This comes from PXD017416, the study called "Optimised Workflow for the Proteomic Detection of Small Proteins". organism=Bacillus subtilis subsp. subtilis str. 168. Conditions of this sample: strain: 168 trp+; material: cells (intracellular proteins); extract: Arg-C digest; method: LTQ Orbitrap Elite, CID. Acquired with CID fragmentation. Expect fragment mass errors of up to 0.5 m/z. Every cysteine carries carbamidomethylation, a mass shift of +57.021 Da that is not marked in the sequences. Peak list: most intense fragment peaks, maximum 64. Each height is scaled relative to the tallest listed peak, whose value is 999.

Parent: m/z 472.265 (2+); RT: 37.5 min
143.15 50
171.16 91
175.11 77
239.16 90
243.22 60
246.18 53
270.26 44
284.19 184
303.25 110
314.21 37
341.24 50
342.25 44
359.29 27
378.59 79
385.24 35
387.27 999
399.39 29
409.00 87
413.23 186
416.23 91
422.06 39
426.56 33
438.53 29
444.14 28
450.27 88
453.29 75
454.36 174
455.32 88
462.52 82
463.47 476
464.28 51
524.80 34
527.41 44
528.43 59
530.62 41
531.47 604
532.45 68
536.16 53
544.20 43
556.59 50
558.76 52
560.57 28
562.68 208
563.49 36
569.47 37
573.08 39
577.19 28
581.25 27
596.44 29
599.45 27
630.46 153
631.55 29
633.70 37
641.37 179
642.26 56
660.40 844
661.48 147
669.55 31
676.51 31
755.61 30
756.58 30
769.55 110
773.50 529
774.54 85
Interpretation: GLLEDLQR
Confidence in the match: confident
Modifications: none; Elemental formula: C40H70N12O14; Calculated mass: 942.5134 Da; Share of listed intensity explained: 66%; Cleavages seen: 6 of 7; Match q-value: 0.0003; Taxon: Bacillus subtilis; Measured neutral mass: 942.515 Da
Fragment matches:
143.15 50 a2
171.16 91 b2
175.11 77 y1
239.16 90 ?
243.22 60 ?
246.18 53 ?
270.26 44 ?
284.19 184 b3
303.25 110 y2
314.21 37 ?
341.24 50 ?
342.25 44 ?
359.29 27 ?
378.59 79 ?
385.24 35 ?
387.27 999 y6^2
399.39 29 ?
409.00 87 ?
413.23 186 b4
416.23 91 y3
422.06 39 ?
426.56 33 ?
438.53 29 ?
444.14 28 ?
450.27 88 ?
453.29 75 ?
454.36 174 ?
455.32 88 ?
462.52 82 ?
463.47 476 precursor-H2O^2
464.28 51 ?
524.80 34 ?
527.41 44 ?
528.43 59 b5
530.62 41 ?
531.47 604 y4
532.45 68 y4+i
536.16 53 ?
544.20 43 ?
556.59 50 ?
558.76 52 ?
560.57 28 ?
562.68 208 ?
563.49 36 ?
569.47 37 ?
573.08 39 ?
577.19 28 ?
581.25 27 ?
596.44 29 ?
599.45 27 ?
630.46 153 ?
631.55 29 ?
633.70 37 ?
641.37 179 b6
642.26 56 ?
660.40 844 y5
661.48 147 y5+i
669.55 31 ?
676.51 31 ?
755.61 30 ?
756.58 30 ?
769.55 110 b7
773.50 529 y6
774.54 85 y6+i